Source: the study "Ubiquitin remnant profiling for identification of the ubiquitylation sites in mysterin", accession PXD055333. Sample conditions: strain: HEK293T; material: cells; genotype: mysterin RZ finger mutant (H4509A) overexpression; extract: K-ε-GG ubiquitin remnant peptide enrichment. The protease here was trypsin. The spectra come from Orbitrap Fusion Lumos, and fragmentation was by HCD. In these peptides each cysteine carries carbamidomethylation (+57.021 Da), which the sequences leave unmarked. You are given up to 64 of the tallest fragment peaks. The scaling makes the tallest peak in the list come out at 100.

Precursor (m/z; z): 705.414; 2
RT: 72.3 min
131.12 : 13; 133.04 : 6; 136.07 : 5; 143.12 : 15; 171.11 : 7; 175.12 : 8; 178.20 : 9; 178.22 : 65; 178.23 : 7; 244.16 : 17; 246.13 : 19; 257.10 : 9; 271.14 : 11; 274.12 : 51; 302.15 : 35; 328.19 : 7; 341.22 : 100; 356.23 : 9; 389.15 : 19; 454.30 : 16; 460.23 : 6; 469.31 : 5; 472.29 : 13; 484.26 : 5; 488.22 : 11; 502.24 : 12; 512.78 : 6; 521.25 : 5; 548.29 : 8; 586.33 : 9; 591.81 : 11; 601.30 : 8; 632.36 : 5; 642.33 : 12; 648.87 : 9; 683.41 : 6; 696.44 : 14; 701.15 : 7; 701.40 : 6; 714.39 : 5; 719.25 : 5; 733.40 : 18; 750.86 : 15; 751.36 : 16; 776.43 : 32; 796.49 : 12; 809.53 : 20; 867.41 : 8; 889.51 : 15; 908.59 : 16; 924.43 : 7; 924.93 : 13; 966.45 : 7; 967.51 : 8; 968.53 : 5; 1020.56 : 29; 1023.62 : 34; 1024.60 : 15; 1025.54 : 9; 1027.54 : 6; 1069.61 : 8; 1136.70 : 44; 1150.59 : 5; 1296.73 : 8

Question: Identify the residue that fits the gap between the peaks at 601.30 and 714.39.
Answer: The gap is 113.09, which matches leucine or isoleucine (L/I), residue mass 113.08.

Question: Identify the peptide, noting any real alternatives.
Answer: ICLDVLK(gg)LPPK (0.99)

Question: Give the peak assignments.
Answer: 133.04 C(cam) immonium, 244.16 y_2, 246.13 a_2, 274.12 b_2, 328.19 int(LDV), 341.22 y_3, 356.23 int(LK(gg)), 389.15 int(CLD), 454.30 y_4, 469.31 int(LK(gg)L), 488.22 int(CLDV), 502.24 b_4, 601.30 b_5, 632.36 b_10(2+), 648.87 y_10(2+), 696.44 y_5, 714.39 b_6, 809.53 y_6, 908.59 y_7, 1023.62 y_8, 1069.61 b_8, 1136.70 y_9, 1296.73 y_10
Likely also present: GLTEGLHGFHVHEFGDNTAGCTSAGPHFNPLSR, 5+, precursor 704.73. Ions: 171.11 b_2, 175.12 y_1, 472.29 y_4, 586.33 y_5, 733.40 y_6, 967.51 y_8